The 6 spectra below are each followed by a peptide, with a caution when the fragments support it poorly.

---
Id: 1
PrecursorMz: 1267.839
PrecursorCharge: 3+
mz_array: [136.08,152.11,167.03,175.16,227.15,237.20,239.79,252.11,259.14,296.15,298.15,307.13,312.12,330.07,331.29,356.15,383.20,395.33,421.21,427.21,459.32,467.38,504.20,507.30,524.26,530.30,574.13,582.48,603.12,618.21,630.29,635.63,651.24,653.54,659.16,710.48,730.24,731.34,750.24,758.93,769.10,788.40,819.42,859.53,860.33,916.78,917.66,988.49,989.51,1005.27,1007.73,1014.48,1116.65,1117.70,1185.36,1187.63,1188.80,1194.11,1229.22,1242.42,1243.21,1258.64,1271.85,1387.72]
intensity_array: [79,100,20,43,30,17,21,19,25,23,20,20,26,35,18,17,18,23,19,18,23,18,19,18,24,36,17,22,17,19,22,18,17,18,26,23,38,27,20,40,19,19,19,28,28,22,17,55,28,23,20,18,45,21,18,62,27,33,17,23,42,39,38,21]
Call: unidentified

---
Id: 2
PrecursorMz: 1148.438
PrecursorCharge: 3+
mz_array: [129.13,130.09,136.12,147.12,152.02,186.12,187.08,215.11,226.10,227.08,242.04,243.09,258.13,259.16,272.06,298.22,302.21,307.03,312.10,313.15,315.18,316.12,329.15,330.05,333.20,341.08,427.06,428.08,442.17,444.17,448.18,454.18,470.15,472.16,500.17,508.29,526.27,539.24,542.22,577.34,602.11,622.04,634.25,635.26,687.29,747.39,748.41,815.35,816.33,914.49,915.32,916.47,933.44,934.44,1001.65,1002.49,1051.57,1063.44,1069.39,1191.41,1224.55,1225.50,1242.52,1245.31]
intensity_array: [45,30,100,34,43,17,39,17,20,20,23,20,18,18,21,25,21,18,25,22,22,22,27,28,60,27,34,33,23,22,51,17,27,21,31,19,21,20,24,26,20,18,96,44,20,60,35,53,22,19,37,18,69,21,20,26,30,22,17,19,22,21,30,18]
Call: KLEEGEEVSGS(+79.97)DIS(+79.97)GSEEDDEEGELGEDGEK, doubtful, 25%; else KLEEGEEVSGS(+79.97)DISGS(+79.97)EEDDEEGELGEDGEK, doubtful, 20%; else KLEEGEEVS(+79.97)GSDIS(+79.97)GSEEDDEEGELGEDGEK, doubtful, 20%; else KLEEGEEVS(+79.97)GSDISGS(+79.97)EEDDEEGELGEDGEK, doubtful, 15%; else none of these, doubtful, 20%
Too few site-determining ions to place the modification firmly.
Peak annotations for the first candidate:
- 634.25: y6+
- 933.44: y9+
- 333.20: y3+
- 747.39: y7+
- 815.35: b7+
- 448.18: y4+
- 129.13: y1-H2O+
- 635.26: y6+ M+1
- 748.41: y7+ M+1
- 147.12: y1+
- 500.17: b4+
- 1242.52: b12-H3PO4+
- 577.34: y5+
- 316.12: y3-NH3+
- 315.18: y3-H2O+
- 816.33: b7+ M+1
- 934.44: y9+ M+1
- 539.24: b5-H2O+
- 914.49: b8+
- 1191.41: y11+ or b21++
- 259.16: y2-NH3+
- 622.04: b12-H3PO4++
- 258.13: y2-H2O+
- 1069.39: b19++
- 186.12: b3++

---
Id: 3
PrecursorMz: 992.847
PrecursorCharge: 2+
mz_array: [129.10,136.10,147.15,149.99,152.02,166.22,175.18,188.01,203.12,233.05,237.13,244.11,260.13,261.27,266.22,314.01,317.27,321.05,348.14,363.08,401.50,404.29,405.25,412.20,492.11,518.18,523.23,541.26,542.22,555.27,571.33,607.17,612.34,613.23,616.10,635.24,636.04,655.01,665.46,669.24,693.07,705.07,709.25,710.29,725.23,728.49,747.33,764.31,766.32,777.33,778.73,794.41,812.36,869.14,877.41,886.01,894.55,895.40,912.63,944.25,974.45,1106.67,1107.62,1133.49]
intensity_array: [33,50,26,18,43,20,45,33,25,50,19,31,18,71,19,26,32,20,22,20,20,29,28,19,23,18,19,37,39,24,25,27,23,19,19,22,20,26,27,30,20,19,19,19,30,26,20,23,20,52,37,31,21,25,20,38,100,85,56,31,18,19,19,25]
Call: MESDSDS(+79.97)DKSS(+79.97)DHSGLK, doubtful, 35%; else MESDSDS(+79.97)DKS(+79.97)SDHSGLK, doubtful, 20%; else MESDS(+79.97)DSDKSS(+79.97)DHSGLK, doubtful, 15%; else MESDSDSDKS(+79.97)S(+79.97)DHSGLK, doubtful, 10%; else none of these, doubtful, 20%
Too few site-determining ions to place the modification firmly.
Peak annotations for the first candidate:
- 261.27: b2+
- 233.05: a2+
- 541.26: y5+
- 129.10: y1-H2O+
- 317.27: y3+
- 944.25: prec-H3PO4++
- 669.24: y12-H3PO4++
- 404.29: y4+
- 665.46: b6+ or b11++
- 147.15: y1+
- 348.14: b3+
- 812.36: y8-H3PO4+
- 260.13: y2+

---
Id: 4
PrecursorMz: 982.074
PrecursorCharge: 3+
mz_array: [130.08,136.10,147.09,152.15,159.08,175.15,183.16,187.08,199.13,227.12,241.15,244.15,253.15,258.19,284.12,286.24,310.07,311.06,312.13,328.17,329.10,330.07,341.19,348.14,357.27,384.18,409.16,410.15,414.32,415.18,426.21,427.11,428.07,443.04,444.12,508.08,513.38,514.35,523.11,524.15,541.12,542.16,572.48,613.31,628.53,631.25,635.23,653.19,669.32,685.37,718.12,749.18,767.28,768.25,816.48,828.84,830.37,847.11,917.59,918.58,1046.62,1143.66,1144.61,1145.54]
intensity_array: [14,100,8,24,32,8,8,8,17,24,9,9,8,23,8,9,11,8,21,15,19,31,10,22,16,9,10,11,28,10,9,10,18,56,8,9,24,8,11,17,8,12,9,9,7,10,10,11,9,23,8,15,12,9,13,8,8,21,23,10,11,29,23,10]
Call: none found

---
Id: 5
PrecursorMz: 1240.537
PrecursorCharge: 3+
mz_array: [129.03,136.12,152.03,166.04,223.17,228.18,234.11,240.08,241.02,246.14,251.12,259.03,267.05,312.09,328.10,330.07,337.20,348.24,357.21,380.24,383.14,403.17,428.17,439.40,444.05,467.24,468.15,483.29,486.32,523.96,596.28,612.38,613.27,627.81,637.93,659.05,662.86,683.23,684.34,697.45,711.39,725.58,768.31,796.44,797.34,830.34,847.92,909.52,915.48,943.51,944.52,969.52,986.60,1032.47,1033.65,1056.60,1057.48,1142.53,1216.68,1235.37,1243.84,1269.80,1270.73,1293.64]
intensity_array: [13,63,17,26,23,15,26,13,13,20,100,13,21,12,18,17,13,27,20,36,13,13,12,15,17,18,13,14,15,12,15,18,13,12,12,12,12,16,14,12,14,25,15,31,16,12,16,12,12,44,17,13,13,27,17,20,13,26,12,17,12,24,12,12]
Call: no reliable match

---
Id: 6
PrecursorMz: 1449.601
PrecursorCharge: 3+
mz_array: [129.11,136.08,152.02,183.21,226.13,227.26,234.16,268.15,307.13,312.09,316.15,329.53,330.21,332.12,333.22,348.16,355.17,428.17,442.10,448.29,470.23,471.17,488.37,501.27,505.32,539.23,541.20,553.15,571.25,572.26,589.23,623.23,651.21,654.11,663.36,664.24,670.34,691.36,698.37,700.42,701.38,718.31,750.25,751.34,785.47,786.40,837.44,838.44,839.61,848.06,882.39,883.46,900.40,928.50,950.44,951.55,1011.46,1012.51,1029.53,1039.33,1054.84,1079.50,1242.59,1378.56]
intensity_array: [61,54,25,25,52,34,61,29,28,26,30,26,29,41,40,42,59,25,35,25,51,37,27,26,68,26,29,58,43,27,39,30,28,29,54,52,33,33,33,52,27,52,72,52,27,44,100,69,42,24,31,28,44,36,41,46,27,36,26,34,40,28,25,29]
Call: no peptide assigned

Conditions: The material is from Mus musculus. Recorded on Orbitrap Fusion Lumos. Fragment tolerance: 0.5 m/z.